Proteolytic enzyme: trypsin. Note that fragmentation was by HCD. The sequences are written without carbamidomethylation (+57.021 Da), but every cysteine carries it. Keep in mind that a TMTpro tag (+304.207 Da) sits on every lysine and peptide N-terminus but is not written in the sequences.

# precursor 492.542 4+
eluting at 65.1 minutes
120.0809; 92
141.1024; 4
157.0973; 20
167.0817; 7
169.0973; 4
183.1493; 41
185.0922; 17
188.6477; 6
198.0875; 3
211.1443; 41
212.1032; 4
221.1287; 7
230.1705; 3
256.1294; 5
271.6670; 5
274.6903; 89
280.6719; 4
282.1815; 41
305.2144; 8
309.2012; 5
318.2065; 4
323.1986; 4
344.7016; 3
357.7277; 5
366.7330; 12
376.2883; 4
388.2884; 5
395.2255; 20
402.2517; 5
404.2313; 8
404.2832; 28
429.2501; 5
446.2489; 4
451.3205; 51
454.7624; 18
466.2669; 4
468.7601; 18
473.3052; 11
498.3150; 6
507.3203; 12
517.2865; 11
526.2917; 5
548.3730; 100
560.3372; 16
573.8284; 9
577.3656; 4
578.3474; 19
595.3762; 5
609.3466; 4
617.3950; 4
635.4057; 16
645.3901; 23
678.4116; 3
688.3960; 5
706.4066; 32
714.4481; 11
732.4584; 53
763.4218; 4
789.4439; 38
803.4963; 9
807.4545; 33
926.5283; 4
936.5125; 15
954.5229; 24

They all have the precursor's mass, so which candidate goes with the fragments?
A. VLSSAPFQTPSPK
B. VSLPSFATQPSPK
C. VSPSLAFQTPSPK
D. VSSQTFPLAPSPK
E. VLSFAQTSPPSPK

Answer D: VSSQTFPLAPSPK. Match counts for b and y ions: 8 for A, 8 for B, 8 for C, 15 for D and 8 for E.

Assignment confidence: confident, 99%
Peak labels: 451.3205 -> y1 | 548.3730 -> y2 | 274.6903 -> y2^2 | 635.4057 -> y3 | 318.2065 -> y3^2 | 732.4584 -> y4 | 366.7330 -> y4^2 | 803.4963 -> y5 | 402.2517 -> y5^2 | 507.3203 -> y7^2 | 404.2832 -> b1 | 578.3474 -> b3 | 706.4066 -> b4 | 807.4545 -> b5 | 954.5229 -> b6 | 617.3950 -> y3-H2O | 309.2012 -> y3-H2O^2 | 714.4481 -> y4-H2O | 357.7277 -> y4-H2O^2 | 498.3150 -> y7-H2O^2 | 473.3052 -> b2-H2O | 560.3372 -> b3-H2O | 688.3960 -> b4-H2O | 789.4439 -> b5-H2O | 936.5125 -> b6-H2O | 376.2883 -> a1 | 678.4116 -> a4 | 926.5283 -> a6 | 141.1024 -> AP-CO internal | 157.0973 -> PS-CO internal | 167.0817 -> PS-H2O internal | 169.0973 -> AP internal | 183.1493 -> PL-CO internal | 185.0922 -> PS internal | 211.1443 -> PL internal | 256.1294 -> APS internal | 282.1815 -> PLA internal | 429.2501 -> FPLA internal | 466.2669 -> PLAPS internal | 120.0809 -> immonium F | 305.2144 -> cleaved tag